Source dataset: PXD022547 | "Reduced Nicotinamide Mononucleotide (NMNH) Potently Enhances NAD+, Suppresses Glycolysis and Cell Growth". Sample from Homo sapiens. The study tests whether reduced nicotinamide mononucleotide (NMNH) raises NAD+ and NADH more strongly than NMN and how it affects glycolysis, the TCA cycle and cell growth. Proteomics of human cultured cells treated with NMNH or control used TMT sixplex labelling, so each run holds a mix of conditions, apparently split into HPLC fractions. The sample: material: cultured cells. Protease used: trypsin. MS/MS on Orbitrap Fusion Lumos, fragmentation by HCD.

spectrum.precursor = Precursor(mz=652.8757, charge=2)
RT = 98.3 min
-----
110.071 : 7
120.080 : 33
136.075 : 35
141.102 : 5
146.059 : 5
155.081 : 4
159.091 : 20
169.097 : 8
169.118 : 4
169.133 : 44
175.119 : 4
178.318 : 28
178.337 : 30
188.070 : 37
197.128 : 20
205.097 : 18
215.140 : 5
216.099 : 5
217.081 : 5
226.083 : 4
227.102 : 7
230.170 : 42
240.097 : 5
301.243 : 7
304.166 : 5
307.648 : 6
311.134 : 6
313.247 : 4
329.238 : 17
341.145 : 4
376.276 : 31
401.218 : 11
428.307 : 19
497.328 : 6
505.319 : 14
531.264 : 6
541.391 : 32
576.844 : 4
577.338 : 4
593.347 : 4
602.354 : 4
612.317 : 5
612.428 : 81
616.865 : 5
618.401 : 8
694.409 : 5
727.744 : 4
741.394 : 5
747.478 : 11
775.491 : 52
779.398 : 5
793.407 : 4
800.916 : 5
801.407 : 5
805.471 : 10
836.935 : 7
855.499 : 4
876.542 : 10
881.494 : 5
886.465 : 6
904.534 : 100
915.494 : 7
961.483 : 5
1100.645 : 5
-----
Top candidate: (tmt)-VVLAYEPVW [confident]
Modifications: a TMT 6/10/11-plex tag on the N-terminus; Elemental formula: C62[13C]4H98N11[15N]O15; Explained intensity: 58%; Bond coverage: 8 of 8; Protein: Triosephosphate isomerase (TPI1, P60174); Position in protein: 161-169; Termini: one end was not made by the enzyme
Peaks accounted for: imm Y at 136.075 | imm W at 159.091 | int(PV-CO) at 169.133 | int(PV) at 197.128 | y1 at 205.097 | int(EP) at 227.102 | intact tag at 230.170 | a1 at 301.243 | y2 at 304.166 | b1 at 329.238 | y3 at 401.218 | b2 at 428.307 | b3 at 541.391 | b4 at 612.428 | b5 at 775.491 | a6 at 876.542 | b6 at 904.534 | b8 at 1100.645